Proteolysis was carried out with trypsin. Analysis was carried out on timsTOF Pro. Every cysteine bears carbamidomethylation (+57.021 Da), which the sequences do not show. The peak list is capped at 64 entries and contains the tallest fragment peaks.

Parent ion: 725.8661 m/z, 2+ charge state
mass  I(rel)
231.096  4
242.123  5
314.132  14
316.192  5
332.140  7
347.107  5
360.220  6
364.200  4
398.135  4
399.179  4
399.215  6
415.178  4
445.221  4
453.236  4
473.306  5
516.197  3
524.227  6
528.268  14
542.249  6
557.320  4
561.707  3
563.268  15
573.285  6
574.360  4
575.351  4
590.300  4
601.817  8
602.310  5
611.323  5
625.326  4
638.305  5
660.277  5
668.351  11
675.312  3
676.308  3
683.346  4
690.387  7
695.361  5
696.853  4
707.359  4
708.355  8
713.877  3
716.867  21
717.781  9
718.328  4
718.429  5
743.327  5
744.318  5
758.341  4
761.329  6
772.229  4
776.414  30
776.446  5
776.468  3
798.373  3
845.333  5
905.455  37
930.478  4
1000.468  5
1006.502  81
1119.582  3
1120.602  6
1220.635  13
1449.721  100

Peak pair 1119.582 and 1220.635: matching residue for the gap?
With a residue mass of 101.048, threonine (T) matches the gap of 101.053.

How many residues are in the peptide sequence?
Its length is 13 residues.

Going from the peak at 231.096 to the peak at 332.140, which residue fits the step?
The peaks are 101.044 apart, matching threonine (T) with residue mass 101.048.

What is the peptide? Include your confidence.
TETITESDTINVK - almost certain

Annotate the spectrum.
360.220: y3, 473.306: y4, 574.360: y5, 776.414: y7, 905.455: y8, 453.236: y8^2+, 1006.502: y9, 1119.582: y10, 1220.635: y11, 231.096: b2, 332.140: b3, 445.221: b4, 675.312: b6, 557.320: y5-NH3, 601.817: y11-H2O^2+, 602.310: y11-NH3^2+, 314.132: b3-H2O, 528.268: b5-H2O, 716.867: prec-H2O^2+

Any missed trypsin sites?
None present.

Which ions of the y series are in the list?
y3, y4, y5, y7, y8, y9, y10 and y11.

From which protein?
Aerolysin-like protein (LOC123726188, A0A1S3LFV6, Salmo salar), residues 239 to 251 (not unique: other genes encoding it, 5).

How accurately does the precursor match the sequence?
m/z calculated: 725.8672. Resulting error: -1.5 ppm.